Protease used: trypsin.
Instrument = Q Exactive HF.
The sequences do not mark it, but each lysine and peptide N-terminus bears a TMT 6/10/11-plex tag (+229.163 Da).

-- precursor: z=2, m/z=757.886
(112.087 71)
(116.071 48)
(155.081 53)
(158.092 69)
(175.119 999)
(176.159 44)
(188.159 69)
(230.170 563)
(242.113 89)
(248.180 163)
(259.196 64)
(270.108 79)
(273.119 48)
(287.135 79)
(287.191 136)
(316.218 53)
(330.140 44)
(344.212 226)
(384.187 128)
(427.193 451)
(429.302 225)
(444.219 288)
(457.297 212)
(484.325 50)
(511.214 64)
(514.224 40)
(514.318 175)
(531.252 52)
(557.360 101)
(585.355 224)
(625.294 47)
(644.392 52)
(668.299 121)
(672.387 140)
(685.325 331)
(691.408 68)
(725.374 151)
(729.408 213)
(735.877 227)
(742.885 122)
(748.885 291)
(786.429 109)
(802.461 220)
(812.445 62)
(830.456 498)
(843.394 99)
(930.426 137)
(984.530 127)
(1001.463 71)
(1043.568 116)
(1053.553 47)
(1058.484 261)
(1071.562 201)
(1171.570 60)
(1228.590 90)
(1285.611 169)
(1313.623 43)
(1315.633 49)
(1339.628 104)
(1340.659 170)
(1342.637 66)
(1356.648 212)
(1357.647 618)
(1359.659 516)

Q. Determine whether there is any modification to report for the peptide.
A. The answer is no.

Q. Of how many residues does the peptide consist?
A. It has 15 residues.

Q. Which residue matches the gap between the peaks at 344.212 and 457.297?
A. The residue matching the gap of 113.085 is leucine or isoleucine (L/I), residue mass 113.084.

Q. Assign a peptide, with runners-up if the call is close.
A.
#1 GGLGASGTPGSPGDR (99%)

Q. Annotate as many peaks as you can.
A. 175.119 is y1 | 230.170 is intact tag | 830.456 is b8 | 427.193 is y4-NH3 | 685.325 is y7 | 748.885 is prec-H2O^2 | 444.219 is y4 | 1058.484 is y12 | 344.212 is b2 | 429.302 is a3 | 585.355 is b5 | 802.461 is a8 | 729.408 is b7 | 457.297 is b3 | 1071.562 is b11 | 514.318 is b4 | 1340.659 is b14 | 672.387 is b6 | 930.426 is y10 | 287.191 is b1 | 984.530 is b10 | 668.299 is y7-NH3 | 1043.568 is a11 | 557.360 is a5 | 843.394 is y9 | 1228.590 is y14 | 242.113 is internal PGS | 270.108 is internal PGD | 1001.463 is y11 | 112.087 is imm R-NH3 | 158.092 is y1-NH3 | 259.196 is a1 | 511.214 is internal PGSPGD | 812.445 is b8-H2O | 1171.570 is y13 | 155.081 is internal PG | 316.218 is a2 | 531.252 is y5 | 644.392 is a6 | 273.119 is y2-NH3 | 1053.553 is b11-H2O | 330.140 is y3-NH3 | 514.224 is y5-NH3

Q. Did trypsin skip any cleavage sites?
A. None.

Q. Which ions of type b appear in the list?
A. b1, b2, b3, b4, b5, b6, b7, b8, b10, b11 and b14.

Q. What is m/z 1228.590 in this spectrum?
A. m/z 1228.590, ion y14, the last 14 residues (GLGASGTPGSPGDR), charge 1+.